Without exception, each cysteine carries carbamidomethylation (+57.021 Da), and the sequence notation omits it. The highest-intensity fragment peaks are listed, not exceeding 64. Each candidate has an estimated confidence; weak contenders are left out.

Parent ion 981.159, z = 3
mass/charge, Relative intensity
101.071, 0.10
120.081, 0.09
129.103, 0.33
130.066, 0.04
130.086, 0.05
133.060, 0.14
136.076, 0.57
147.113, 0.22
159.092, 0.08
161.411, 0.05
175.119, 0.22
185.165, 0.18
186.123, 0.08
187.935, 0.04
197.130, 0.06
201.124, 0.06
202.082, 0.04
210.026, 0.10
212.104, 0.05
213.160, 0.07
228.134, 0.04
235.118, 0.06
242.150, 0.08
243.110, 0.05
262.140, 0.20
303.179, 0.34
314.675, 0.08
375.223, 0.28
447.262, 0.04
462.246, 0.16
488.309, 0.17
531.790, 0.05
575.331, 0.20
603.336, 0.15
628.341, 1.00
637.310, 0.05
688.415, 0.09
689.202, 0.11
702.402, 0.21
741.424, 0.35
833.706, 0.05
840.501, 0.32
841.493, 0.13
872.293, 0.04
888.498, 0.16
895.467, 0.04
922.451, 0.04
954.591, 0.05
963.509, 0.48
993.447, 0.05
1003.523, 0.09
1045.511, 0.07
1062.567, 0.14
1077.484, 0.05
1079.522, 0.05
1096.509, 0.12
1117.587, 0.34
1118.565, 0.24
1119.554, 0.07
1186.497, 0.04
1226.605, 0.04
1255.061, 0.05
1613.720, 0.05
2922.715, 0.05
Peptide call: GAPHVILQM(ox)VYNQDEINDSVVDIIDK [0.99]
PTMs: oxidation on M9
Chemical formula: C128H205N33O44S
Monoisotopic mass: 2940.4539 Da
Matched intensity: 50%
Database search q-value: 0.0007
Source protein: Plasma membrane ATPase (Tb10.389.1170, Q388Z2)
Position in protein: 439-464
Organism: Trypanosoma brucei
Observed mass: 2940.455 Da
Order not shown by the fragments: G1-V5, Q8-M9, Y11-I16, S19-V20
Ions assigned:
mz,ion
147.113,y1
262.140,y2
375.223,y3
488.309,y4
603.336,y5
702.402,y6
888.498,y8
1003.523,y9
1117.587,y10
462.246,b5
575.331,b6
688.415,b7
963.509,b9
1062.567,b10
531.790,b10++
129.103,y1-H2O
130.086,y1-NH3
101.071,a2
185.165,internal VI-CO
213.160,internal VI
228.134,internal IN
235.118,internal PH
242.150,internal LQ
243.110,internal NQ
136.076,imm. Y

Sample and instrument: Sample from Trypanosoma brucei. Protease used: trypsin. The instrument in this experiment was Q Exactive. These are deconvoluted peaks, so an ion of higher charge, the precursor included, can appear at its 1+ m/z.